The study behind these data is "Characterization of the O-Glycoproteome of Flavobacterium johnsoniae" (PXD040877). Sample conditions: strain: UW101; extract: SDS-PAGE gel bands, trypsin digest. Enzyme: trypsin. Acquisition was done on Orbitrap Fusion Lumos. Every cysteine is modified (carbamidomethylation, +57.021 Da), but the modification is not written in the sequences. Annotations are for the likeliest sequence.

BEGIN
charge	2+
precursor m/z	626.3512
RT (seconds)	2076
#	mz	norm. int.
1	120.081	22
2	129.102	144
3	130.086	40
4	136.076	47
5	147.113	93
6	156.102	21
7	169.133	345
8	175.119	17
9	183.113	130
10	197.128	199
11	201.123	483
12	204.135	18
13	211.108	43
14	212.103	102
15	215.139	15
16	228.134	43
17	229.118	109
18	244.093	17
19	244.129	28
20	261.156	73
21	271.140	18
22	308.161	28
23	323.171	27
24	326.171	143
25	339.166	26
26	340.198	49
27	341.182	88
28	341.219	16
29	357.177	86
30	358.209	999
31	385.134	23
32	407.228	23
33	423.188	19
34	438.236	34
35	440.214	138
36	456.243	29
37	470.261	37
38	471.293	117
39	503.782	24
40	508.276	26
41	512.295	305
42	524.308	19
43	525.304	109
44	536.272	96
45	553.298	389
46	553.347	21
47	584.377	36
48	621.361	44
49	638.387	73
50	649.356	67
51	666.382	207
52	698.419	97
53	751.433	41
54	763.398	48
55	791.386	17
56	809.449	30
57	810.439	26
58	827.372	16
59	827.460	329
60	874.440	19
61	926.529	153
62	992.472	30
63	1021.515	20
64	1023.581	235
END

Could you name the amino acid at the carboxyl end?
K = lysine.

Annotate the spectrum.
y1 = 147.113, y2 = 261.156, y3 = 358.209, y4 = 471.293, y5 = 584.377, y6 = 698.419, y7 = 827.460, y8 = 926.529, y9 = 1023.581, y9 2+ = 512.295, b2 = 229.118, b3 = 326.171, y1-H2O = 129.102, y1-NH3 = 130.086, y2-NH3 = 244.129, y3-H2O = 340.198, y3-NH3 = 341.182, y7-H2O = 809.449, y7-NH3 = 810.439, y9-NH3 2+ = 503.782, b2-H2O = 211.108, b3-H2O = 308.161, b4-H2O = 407.228, b5-H2O = 536.272, b7-H2O = 763.398, a2 = 201.123, internal-VP-CO = 169.133, internal-VP = 197.128, internal-PN = 212.103, internal-NL = 228.134, internal-EN = 244.093, internal-ENL-H2O = 339.166, internal-NLI = 341.219, internal-ENL = 357.177, internal-PVEN = 440.214, internal-VENL = 456.243, internal-ENLI = 470.261, internal-PVENL = 553.298, internal-PVENLI = 666.382

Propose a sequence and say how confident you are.
- EVPVENLIPNK (0.99)

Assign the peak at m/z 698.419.
Ion: y6. m/z: 698.419. Corresponds to the last 6 residues (NLIPNK), charge 1+.

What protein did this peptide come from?
Saccharopine dehydrogenase [NAD(+), L-lysine-forming] (Fjoh_4787, A5FAH7), residues 73 to 83.